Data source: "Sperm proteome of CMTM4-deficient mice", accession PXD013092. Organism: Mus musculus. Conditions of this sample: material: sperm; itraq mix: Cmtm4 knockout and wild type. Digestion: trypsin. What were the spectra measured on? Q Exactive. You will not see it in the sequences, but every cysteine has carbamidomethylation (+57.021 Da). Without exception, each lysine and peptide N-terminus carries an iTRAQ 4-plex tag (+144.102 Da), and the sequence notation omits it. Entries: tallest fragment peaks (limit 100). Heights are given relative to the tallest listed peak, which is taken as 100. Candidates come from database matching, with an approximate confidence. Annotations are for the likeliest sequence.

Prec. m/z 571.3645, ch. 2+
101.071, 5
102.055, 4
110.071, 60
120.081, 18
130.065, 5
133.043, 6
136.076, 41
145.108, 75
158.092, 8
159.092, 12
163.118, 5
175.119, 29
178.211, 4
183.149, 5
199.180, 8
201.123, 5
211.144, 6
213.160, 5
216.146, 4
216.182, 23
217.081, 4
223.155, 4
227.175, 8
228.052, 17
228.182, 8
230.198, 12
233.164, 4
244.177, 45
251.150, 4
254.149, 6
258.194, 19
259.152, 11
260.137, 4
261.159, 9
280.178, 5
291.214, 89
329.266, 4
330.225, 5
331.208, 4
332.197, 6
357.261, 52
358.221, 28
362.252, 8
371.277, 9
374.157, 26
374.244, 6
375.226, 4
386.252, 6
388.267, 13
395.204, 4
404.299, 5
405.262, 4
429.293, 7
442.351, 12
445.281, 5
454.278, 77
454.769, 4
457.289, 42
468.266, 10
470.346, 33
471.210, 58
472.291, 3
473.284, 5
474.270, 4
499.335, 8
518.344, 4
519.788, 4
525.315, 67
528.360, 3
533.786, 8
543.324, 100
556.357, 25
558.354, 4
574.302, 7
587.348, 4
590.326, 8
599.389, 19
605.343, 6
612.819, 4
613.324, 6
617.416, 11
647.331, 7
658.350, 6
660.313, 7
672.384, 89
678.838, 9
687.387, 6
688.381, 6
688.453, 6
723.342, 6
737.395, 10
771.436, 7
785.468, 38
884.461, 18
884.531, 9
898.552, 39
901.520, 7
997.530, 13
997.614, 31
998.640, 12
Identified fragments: y1+ 291.214 | y2+ 454.278 | y3+ 525.315 | y4+ 672.384 | y5+ 785.468 | y6+ 898.552 | b1+ 244.177 | b2+ 357.261 | b3+ 470.346 | b4+ 617.416 | b5+ 688.453 | a1+ 216.182 | a2+ 329.266 | a3+ 442.351 | IFA internal 332.197 | LIF internal 374.244 | LIFA internal 445.281 | imm. F 120.081 | imm. Y 136.076 | tag ion 145.108
Potential peptides:
- VLIFAYK 99%
PTMs: only the fixed ones
Molecular formula: C52[13C]6H92N10[15N]2O11
Monoisotopic mass: 1140.7151 Da
From protein: Tripeptidyl-peptidase 2 (Tpp2, Q64514)
Position in protein: 1194-1200